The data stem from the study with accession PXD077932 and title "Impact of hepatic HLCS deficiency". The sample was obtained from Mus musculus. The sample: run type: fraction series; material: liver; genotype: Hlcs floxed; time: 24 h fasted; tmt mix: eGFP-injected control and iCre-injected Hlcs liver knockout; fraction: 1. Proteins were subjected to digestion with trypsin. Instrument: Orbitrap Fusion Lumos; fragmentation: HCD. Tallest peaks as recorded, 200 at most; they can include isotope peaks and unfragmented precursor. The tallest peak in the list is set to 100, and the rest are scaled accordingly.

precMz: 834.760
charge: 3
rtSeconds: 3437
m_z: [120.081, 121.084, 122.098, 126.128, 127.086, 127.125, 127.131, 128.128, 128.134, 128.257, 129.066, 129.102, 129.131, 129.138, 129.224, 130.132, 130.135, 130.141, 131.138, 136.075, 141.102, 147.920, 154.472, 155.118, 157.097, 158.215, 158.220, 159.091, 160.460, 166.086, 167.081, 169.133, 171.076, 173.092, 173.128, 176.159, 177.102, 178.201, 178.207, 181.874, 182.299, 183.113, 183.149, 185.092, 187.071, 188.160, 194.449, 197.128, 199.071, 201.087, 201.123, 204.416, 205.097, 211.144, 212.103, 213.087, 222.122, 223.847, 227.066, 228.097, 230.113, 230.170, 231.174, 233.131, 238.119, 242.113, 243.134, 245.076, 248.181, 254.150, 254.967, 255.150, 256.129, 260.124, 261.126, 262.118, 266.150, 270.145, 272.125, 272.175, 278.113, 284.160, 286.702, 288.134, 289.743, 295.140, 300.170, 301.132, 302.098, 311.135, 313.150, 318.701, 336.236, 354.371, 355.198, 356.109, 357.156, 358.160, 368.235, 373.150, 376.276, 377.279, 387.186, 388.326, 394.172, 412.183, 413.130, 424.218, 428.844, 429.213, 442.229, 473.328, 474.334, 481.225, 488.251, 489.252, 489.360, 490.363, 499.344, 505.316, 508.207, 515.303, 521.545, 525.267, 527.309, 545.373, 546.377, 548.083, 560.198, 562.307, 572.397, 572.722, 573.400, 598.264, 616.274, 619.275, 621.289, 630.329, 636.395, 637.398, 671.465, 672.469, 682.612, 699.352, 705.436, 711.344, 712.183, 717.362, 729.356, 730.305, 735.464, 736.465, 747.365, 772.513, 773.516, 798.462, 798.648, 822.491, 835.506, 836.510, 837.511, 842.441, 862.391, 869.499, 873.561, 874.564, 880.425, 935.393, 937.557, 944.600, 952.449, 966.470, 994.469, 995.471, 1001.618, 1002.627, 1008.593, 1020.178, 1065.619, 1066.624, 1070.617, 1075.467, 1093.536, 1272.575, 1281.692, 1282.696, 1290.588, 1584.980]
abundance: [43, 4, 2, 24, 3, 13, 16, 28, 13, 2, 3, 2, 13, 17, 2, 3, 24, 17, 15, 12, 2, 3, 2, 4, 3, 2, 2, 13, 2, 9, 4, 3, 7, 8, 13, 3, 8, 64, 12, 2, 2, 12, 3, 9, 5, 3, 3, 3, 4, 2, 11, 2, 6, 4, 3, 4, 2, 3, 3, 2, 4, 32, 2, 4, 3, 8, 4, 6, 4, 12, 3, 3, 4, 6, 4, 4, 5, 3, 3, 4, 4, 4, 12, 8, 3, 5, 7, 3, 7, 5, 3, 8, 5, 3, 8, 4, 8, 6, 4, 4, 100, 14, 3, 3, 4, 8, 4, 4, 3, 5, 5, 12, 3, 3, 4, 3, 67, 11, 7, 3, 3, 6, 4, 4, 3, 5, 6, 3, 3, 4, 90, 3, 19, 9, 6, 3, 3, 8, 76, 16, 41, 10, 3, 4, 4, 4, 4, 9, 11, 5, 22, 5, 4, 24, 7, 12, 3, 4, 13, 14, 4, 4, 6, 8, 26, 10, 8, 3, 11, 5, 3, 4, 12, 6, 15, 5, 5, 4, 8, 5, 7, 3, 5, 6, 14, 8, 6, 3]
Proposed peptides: {"LSATSTWLEDEGFGATTVM[Oxidation]LK[TMT6plex]": "99%"}
Modified residues: oxidation on M19 and a TMT 6/10/11-plex tag on K21
Elemental formula: C108[13C]4H177N24[15N]O37S
Share of listed intensity explained: 62%
Cleavages seen: 11 of 20
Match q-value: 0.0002
Residues the ladder does not order: L1-S2, A3-W7, L8-G12
Annotation: y1 = 376.276 | y3-CH4SO = 572.397 | y3 = 636.395 | y2 = 489.360 | imm(F) = 120.081 | y4-CH4SO = 671.465 | intact tag = 230.170 | reporter = 128.128 | y6-CH4SO = 873.561 | reporter = 126.128 | y5-CH4SO = 772.513 | reporter = 130.135 | y4 = 735.464 | y3-CH4SO 13C = 573.400 | reporter = 129.138 | reporter = 130.141 | y3 13C = 637.398 | reporter = 127.131 | y8-CH4SO = 1001.618 | reporter = 131.138 | y5 = 836.510 | y1 13C = 377.279 | a2 = 173.128 | reporter = 129.131 | reporter = 128.134 | reporter = 127.125 | imm(W) = 159.091 | b2-H2O = 183.113 | y3-CH4SO^2+ = 286.702 | b3-H2O = 254.150 | y2 13C = 490.363 | y6 = 937.557 | b7-H2O = 729.356 | b2 = 201.123 | y4-CH4SO 13C = 672.469 | y6-CH4SO 13C = 874.564 | y3^2+ = 318.701 | int. SAT-H2O = 242.113 | b4-H2O = 355.198 | y8 = 1065.619 | y5-CH4SO 13C = 773.516 | int. DEG = 302.098 | int. SAT = 260.124 | b12 = 1290.588 | int. LED = 358.160 | b12-H2O = 1272.575 | y8-CH4SO 13C = 1002.627 | y8 13C = 1066.624 | b5-H2O = 442.229 | y4 13C = 736.465 | y4-CH4SO^2+ = 336.236 | y7-CH4SO = 944.600 | int. WLE = 429.213 | y7 = 1008.593 | int. GFG = 262.118 | y5 13C = 837.511 | b7 = 747.365 | y4^2+ = 368.235 | int. STWL = 488.251 | int. GAT = 230.113 | b8-H2O = 842.441 | imm(F) 13C = 121.084 | int. GAT-H2O = 212.103 | reporter = 130.132 | intact tag 13C = 231.174